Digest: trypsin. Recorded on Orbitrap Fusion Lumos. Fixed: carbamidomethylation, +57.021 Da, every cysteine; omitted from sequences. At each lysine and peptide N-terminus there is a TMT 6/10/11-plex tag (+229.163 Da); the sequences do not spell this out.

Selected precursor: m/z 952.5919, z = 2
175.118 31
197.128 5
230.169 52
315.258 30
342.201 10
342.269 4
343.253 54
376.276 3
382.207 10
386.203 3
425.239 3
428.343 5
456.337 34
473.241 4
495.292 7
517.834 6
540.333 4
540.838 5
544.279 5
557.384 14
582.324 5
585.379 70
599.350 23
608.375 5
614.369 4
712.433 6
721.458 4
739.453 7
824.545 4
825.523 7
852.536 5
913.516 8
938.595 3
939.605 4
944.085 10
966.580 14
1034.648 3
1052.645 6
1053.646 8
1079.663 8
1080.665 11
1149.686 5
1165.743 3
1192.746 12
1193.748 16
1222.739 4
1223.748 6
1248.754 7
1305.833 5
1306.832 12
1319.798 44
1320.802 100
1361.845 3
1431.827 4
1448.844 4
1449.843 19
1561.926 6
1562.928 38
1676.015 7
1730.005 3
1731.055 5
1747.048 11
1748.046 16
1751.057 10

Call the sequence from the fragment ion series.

Precursor: m/z 952.5919; charge: 2+; neutral mass: 1903.169 Da.

y series, C-terminal residue first, counted from water plus a proton (19.018):
y1 175.118: +156.100 = R
y(n) 599.350: +424.232 = unidentified residues
y(n) 712.433: +113.083 = L/I
y(n) 825.523: +113.090 = L/I
y(n) 938.595: +113.072 = L/I
y(n) 1052.645: +114.050 = N
y(n) 1222.739: +170.094 = a gap, perhaps A + V, or G + L/I
y(n) 1319.798: +97.059 = P
y(n) 1448.844: +129.046 = E
y(n) 1561.926: +113.082 = L/I
Whole peptide (MH+) minus the last y ion: 342.25 = L/I with the terminal +229.16

b ions read from the N-terminal end; the starting point is a proton (1.007):
b1 343.253: +342.246 = L/I with the terminal +229.16
b2 456.337: +113.084 = L/I
b3 585.379: +129.042 = E
b5 739.453: +154.074 = a gap, perhaps G + P
b6 852.536: +113.083 = L/I
b7 966.580: +114.044 = N
b8 1079.663: +113.083 = L/I
b9 1192.746: +113.083 = L/I
b10 1305.833: +113.087 = L/I

Given the precursor mass, the b ion at 739.453 and the y ion at 1222.739 break bonds that are 57.01 apart: G

Result: LLEPGLNLLL(424.232 Da)R, incomplete where a mass is shown. Each L may be isoleucine.

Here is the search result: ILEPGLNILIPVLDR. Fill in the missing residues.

PVLD accounts for the 424.232 gap (calc. 424.232).
The whole peptide comes to 1903.171 Da, against 1903.169 measured.

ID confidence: 99%
Ion assignments:
* 175.118 = y1
* 599.350 = y5
* 712.433 = y6
* 825.523 = y7
* 938.595 = y8
* 1052.645 = y9
* 1222.739 = y11
* 1319.798 = y12
* 1448.844 = y13
* 1561.926 = y14
* 343.253 = b1
* 456.337 = b2
* 585.379 = b3
* 739.453 = b5
* 852.536 = b6
* 966.580 = b7
* 1079.663 = b8
* 1192.746 = b9
* 1305.833 = b10
* 386.203 = y3-NH3
* 582.324 = y5-NH3
* 1431.827 = y13-NH3
* 315.258 = a1
* 428.343 = a2
* 557.384 = a3
* 824.545 = a6
* 944.085 = prec-NH3(2+)
* 197.128 = internal PV
* 382.207 = internal PGLN
* 425.239 = internal PVLD
* 495.292 = internal PGLNI
* 608.375 = internal PGLNIL
* 230.169 = cleaved tag
* 939.605 = y8 13C
* 1053.646 = y9 13C
* 1080.665 = b8 13C
* 1193.748 = b9 13C
* 1223.748 = y11 13C